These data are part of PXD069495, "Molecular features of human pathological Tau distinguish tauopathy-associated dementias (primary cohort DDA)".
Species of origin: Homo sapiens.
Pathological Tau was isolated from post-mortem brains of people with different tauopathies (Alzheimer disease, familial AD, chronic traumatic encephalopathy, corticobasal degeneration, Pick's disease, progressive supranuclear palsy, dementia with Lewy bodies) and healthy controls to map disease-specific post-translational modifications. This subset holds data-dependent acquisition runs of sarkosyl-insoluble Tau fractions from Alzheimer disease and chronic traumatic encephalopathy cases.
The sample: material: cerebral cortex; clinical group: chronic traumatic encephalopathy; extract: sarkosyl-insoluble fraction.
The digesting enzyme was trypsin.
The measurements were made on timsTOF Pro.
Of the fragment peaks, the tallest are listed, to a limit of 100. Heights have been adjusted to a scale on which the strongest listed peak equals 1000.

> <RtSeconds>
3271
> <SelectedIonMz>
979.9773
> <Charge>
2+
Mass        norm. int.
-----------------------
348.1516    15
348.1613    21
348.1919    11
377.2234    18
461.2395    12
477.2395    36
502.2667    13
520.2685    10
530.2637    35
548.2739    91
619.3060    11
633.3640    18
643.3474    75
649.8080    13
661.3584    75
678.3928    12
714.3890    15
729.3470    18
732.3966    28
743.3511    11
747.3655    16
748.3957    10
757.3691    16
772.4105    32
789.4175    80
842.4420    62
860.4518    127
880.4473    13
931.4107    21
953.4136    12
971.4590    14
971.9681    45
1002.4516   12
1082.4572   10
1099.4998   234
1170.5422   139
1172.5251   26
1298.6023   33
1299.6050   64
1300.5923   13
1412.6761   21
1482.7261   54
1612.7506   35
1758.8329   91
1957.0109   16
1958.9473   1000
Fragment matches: b3 at 348.19, y3 at 377.22, internal FEAL at 461.24, b4 at 477.24, b5-H2O at 530.26, b5 at 548.27, a6 at 633.36, b6-H2O at 643.35, y11²⁺ at 649.81, b6 at 661.36, y6 at 757.37, b7 at 789.42, b8-H2O at 842.44, b8 at 860.45, y7 at 931.41, precursor-NH3²⁺ at 971.46, y8 at 1002.45, y9 at 1099.50, y10 at 1170.54, y11 at 1298.60, y13 at 1482.73, y15 at 1758.83, precursor at 1958.95
Likeliest peptide: TVFEALQAPAC[+71.0371]HENMVK
Assignment confidence: 0.99
Mods: propionamide on C11; Theoretical neutral mass: 1957.9390 Da; Precursor error: +0.5 ppm; Explained intensity: 83%; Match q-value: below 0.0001; Protein match: AP-2 complex subunit alpha-1 (AP2A1, O95782); Residues whose order the peaks leave open: T1-V2, H12-N14, M15-K17